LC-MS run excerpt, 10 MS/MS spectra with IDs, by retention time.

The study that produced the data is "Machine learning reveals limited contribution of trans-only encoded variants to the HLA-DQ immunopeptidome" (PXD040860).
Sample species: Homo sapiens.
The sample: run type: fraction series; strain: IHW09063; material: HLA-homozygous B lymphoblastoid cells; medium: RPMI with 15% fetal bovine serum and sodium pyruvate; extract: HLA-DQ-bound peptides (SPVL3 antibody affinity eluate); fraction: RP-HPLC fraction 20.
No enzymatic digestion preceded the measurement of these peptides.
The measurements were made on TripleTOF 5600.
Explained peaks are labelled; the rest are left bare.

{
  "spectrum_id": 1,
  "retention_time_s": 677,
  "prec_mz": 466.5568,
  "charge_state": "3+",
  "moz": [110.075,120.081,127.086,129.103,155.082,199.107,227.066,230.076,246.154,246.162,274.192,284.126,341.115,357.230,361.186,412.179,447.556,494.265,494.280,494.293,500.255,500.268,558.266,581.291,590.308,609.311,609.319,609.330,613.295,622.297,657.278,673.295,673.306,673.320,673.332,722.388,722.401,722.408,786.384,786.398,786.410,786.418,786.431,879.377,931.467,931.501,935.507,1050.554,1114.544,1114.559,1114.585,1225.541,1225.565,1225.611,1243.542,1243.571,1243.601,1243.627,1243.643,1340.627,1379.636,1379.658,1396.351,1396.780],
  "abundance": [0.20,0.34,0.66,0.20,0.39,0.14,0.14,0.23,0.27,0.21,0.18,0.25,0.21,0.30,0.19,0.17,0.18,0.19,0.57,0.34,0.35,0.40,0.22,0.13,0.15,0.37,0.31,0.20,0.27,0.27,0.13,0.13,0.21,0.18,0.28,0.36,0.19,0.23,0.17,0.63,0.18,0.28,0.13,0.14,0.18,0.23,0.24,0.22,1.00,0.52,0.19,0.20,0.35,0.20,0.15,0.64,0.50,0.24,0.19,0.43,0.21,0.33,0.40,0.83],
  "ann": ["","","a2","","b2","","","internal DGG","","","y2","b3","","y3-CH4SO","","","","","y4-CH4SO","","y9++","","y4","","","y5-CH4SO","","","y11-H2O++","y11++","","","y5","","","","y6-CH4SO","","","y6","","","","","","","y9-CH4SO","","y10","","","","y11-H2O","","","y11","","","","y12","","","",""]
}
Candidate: GPEDGGVLDHM[Oxidation]VR 0.99
Molecular formula: C57H92N18O21S; Calculated monoisotopic mass: 1396.6405 Da; Precursor error: +5.8 ppm

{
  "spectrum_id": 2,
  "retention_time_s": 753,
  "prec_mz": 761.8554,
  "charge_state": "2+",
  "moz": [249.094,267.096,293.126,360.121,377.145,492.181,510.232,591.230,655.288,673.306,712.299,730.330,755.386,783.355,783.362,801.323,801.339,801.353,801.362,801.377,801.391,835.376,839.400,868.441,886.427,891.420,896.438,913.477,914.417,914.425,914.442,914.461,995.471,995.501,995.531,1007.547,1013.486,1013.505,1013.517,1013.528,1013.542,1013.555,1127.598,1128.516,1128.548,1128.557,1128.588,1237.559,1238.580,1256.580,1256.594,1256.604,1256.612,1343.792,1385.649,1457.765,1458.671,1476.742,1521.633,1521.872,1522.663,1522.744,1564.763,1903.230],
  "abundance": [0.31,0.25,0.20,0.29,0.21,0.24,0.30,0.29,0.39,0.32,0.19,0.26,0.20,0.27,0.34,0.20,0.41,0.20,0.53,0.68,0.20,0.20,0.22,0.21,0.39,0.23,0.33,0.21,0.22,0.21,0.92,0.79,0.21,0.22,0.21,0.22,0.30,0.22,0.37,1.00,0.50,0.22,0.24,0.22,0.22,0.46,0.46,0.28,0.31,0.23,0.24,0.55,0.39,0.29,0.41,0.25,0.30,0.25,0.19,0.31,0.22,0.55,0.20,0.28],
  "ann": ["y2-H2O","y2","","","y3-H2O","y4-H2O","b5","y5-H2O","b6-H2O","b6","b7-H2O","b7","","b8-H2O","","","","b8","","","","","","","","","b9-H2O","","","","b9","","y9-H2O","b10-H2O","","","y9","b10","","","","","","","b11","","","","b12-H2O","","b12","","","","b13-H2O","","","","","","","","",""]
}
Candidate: EAATHYGAIVDQM[Oxidation]T 0.99
Molecular formula: C64H99N17O24S; Calculated monoisotopic mass: 1521.6770 Da; Precursor error: +12.7 ppm

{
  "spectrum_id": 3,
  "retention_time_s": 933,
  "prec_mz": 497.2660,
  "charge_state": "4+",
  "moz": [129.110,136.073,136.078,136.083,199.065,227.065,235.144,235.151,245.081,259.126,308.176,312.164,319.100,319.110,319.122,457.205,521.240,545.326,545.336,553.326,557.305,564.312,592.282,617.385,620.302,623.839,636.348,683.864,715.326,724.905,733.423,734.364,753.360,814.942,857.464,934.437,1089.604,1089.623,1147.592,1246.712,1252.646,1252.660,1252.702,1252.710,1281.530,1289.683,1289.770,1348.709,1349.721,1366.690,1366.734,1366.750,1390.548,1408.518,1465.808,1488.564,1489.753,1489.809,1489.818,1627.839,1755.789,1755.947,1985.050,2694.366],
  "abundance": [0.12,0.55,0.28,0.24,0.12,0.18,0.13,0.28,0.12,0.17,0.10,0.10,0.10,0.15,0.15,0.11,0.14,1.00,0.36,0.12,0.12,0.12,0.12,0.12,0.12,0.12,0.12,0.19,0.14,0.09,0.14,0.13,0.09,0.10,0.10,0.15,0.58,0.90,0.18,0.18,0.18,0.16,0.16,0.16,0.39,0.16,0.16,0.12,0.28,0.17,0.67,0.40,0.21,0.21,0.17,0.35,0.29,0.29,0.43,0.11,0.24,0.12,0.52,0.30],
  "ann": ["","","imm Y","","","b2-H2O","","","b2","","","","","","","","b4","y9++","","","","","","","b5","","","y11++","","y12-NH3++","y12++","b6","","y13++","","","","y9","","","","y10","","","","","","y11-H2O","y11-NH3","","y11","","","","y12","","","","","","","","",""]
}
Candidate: EDIYVNYPTFSRRPKT 0.90
Molecular formula: C90H136N24O27; Calculated monoisotopic mass: 1985.0007 Da; Precursor error: +17.2 ppm

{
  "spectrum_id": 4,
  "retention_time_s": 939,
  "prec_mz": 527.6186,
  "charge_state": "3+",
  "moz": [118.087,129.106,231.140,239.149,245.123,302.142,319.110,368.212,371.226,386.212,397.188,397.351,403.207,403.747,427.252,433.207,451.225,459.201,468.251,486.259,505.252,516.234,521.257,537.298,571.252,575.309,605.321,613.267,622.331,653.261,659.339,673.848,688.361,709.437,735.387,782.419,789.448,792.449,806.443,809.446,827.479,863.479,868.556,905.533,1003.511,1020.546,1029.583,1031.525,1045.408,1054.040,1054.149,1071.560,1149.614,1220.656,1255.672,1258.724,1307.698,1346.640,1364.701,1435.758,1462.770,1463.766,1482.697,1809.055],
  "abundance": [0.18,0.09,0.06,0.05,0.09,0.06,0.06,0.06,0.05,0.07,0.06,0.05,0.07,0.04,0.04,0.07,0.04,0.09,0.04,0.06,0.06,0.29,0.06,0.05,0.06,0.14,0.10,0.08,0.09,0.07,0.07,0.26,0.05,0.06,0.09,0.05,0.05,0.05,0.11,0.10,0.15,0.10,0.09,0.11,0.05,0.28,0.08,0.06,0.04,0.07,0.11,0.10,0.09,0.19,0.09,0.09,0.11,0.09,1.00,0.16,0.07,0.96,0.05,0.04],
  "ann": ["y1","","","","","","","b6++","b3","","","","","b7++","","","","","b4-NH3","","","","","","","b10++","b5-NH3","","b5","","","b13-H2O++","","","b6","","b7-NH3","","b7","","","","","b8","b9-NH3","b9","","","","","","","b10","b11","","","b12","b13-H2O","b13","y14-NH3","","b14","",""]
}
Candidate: KELNHLAVDEASGVV 0.99
Molecular formula: C68H113N19O24; Calculated monoisotopic mass: 1579.8206 Da; Precursor error: +8.5 ppm

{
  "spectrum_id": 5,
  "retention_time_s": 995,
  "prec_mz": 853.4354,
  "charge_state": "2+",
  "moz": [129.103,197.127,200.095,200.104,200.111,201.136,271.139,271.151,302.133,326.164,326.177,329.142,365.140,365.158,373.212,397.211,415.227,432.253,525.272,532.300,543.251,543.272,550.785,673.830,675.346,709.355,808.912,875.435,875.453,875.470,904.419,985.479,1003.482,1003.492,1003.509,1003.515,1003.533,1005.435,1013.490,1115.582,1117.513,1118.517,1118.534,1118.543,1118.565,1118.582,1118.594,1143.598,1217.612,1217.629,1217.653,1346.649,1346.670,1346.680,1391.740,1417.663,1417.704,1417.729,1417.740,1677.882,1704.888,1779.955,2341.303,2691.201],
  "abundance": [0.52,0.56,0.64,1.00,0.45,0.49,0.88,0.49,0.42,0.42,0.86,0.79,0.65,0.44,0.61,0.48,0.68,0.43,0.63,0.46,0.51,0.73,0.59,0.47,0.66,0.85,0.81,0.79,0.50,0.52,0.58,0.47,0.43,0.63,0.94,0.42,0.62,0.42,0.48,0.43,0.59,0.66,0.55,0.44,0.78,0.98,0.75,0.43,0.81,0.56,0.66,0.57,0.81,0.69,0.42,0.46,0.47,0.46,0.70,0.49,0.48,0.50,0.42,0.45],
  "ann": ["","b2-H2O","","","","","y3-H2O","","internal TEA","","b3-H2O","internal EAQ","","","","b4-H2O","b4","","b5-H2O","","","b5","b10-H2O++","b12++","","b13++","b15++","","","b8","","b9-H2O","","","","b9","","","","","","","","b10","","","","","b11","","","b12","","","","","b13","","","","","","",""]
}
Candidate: LTEAQKGFQDVEAQAA 0.99
Molecular formula: C73H116N20O27; Calculated monoisotopic mass: 1704.8319 Da; Precursor error: +14.3 ppm

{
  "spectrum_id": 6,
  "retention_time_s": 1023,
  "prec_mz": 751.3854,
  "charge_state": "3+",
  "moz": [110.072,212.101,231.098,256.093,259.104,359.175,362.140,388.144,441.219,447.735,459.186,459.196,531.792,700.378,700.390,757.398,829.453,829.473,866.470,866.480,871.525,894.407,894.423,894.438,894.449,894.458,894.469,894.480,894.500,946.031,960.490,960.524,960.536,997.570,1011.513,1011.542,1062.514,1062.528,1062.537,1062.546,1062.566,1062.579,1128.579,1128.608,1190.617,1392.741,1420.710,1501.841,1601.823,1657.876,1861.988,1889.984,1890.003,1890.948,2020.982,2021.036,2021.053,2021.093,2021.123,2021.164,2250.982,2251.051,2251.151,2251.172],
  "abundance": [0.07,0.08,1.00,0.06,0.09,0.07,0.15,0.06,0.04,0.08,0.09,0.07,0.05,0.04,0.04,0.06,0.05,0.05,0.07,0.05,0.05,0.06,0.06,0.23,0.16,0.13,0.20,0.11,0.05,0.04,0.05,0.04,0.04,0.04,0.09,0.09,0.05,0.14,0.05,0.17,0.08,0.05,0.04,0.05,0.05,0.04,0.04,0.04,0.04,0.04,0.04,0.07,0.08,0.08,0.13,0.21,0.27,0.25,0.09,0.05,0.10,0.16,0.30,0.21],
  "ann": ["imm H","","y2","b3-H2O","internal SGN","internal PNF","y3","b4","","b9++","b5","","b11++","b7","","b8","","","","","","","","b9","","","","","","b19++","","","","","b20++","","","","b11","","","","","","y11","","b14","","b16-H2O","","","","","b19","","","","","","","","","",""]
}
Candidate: [Acetyl]-SSGNAKIGHPAPNFKATAVMPD 0.90
Molecular formula: C98H154N28O31S; Calculated monoisotopic mass: 2251.1056 Da; Precursor error: +12.8 ppm

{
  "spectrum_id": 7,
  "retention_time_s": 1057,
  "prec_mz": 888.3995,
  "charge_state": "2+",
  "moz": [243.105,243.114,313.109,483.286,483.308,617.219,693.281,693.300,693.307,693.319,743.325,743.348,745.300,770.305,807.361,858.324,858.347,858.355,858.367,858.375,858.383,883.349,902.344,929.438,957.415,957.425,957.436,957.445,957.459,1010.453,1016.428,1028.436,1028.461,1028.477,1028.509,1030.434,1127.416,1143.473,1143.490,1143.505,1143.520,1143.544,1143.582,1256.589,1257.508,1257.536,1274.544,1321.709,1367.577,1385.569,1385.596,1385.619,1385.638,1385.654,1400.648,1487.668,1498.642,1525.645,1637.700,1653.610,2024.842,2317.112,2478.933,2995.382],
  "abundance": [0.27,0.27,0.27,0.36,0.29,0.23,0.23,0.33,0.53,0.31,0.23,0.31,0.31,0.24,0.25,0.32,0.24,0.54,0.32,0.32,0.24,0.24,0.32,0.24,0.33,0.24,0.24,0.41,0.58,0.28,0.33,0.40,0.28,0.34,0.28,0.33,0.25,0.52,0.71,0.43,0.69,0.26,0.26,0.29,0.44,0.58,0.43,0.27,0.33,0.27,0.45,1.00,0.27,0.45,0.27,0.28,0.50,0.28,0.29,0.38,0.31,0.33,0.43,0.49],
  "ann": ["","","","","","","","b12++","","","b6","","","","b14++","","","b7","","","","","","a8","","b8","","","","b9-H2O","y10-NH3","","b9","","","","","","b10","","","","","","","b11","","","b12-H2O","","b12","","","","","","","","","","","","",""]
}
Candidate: IQNFCHDVADNQIDSG 0.99
Molecular formula: C73H110N22O28S; Calculated monoisotopic mass: 1774.7581 Da; Precursor error: +14.8 ppm

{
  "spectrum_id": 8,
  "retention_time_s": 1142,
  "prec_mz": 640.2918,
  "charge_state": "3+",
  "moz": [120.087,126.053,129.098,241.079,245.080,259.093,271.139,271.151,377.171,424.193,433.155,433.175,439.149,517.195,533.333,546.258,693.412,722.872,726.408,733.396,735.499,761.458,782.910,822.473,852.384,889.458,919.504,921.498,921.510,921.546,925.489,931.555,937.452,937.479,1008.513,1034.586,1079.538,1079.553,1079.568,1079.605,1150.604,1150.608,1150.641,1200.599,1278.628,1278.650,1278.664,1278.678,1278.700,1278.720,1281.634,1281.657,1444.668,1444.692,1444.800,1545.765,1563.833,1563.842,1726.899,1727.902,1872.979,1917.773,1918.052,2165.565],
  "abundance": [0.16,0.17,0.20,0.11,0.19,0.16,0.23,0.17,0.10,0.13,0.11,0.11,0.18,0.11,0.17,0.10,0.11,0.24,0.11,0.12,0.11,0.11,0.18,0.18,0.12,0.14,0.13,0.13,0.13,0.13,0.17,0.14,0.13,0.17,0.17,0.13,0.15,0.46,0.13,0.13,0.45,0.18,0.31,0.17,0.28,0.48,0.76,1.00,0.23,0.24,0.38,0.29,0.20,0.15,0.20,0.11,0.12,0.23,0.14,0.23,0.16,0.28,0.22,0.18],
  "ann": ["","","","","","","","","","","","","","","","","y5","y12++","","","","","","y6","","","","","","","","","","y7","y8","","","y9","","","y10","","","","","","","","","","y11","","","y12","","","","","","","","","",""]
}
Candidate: ESEEYMAAADEYNRLK 0.98
Molecular formula: C81H123N21O31S; Calculated monoisotopic mass: 1917.8415 Da; Precursor error: +6.3 ppm

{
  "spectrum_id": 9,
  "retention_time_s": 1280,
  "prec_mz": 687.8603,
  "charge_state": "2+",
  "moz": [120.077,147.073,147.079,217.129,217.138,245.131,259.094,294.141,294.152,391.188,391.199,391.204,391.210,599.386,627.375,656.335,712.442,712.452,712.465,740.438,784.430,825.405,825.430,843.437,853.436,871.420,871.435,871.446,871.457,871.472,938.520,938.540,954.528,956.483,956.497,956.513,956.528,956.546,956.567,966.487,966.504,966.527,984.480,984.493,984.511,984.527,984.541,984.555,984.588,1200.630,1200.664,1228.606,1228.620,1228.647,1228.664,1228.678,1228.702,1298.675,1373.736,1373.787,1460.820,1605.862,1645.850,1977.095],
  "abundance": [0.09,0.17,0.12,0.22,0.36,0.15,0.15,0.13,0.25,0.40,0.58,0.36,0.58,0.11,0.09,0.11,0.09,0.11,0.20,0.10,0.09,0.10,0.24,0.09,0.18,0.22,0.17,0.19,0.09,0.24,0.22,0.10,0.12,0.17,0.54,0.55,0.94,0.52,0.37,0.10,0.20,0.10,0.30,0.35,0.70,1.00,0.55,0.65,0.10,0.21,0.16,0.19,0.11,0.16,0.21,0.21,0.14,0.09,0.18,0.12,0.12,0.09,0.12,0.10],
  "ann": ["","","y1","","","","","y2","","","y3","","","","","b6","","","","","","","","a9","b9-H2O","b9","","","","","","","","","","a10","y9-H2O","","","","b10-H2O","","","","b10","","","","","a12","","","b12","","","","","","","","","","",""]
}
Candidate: EDGVVRGASIPFQ 0.90
Molecular formula: C60H95N17O20; Calculated monoisotopic mass: 1373.6939 Da; Precursor error: +8.8 ppm

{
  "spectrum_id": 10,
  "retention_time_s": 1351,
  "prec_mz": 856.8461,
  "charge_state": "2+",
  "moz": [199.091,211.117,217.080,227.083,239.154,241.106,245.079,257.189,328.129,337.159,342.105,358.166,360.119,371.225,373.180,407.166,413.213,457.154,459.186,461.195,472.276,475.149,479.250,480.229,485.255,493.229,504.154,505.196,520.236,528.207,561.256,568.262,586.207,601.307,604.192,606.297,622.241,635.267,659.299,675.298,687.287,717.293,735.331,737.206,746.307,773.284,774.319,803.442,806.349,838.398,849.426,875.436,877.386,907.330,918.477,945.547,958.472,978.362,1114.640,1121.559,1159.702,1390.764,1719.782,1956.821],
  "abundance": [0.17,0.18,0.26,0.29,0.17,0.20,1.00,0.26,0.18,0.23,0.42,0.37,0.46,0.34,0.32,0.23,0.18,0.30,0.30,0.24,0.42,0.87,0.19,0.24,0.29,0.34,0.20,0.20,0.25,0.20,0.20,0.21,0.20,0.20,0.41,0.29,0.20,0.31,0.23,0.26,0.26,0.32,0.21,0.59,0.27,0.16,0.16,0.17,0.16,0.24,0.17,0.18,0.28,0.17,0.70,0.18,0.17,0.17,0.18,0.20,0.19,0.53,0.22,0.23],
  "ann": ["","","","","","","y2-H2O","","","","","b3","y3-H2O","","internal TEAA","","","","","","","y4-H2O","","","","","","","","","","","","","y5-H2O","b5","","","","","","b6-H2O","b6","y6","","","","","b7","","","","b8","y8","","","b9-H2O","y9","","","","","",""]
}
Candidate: LEDFTEAAVDEDDED 0.90
Molecular formula: C70H101N15O35; Calculated monoisotopic mass: 1711.6584 Da; Precursor error: +11.2 ppm